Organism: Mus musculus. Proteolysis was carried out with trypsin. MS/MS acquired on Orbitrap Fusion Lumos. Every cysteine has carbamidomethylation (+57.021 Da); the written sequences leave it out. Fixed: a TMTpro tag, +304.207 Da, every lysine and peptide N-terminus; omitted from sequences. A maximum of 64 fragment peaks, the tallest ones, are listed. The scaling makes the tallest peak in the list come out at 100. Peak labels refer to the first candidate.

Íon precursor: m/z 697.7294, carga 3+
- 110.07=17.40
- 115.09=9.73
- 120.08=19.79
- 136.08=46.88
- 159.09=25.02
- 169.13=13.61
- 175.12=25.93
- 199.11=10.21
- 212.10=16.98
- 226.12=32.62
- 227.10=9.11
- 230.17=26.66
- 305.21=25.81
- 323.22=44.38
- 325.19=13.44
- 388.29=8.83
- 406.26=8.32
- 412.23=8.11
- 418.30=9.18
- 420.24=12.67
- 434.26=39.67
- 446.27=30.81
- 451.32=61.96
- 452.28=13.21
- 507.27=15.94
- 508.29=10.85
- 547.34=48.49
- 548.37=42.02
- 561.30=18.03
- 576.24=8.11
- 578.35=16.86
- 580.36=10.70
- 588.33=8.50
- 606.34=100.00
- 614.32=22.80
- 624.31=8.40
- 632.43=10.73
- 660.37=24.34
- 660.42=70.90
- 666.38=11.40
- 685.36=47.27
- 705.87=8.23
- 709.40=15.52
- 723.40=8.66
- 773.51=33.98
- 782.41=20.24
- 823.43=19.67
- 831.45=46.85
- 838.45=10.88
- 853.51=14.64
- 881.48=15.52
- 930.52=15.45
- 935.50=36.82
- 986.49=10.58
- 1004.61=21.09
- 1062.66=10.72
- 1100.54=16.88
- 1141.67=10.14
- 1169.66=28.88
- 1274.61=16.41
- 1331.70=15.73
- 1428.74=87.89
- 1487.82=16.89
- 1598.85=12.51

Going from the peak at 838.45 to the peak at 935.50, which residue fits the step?
Delta = 97.05; match: proline (P) (residue mass 97.05).

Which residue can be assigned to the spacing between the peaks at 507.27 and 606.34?
That is a gap of 99.07, so it matches valine (V) (residue mass 99.07).

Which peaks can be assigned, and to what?
451.32 [y1 +K]; 580.36 [y2 +E]; 709.40 [y3 +E]; 838.45 [y4 +E]; 935.50 [y5 +P]; 420.24 [b1 +D]; 507.27 [b2 +S]; 606.34 [b3 +V]; 831.45 [b5 +PQ]; 930.52 [b6 +V]; 588.33 [b3-H2O]; 578.35 [a3]; 325.19 [internal VPQ]; 305.21 [intact tag]

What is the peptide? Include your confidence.
DSVPQVLLPEEEK, probability 99%

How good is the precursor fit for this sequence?
The mass error is -4.4 ppm, as the calculated m/z is 697.7325.

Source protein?
Rho guanine nucleotide exchange factor 6 (Arhgef6, Q8K4I3), residues 678 to 690.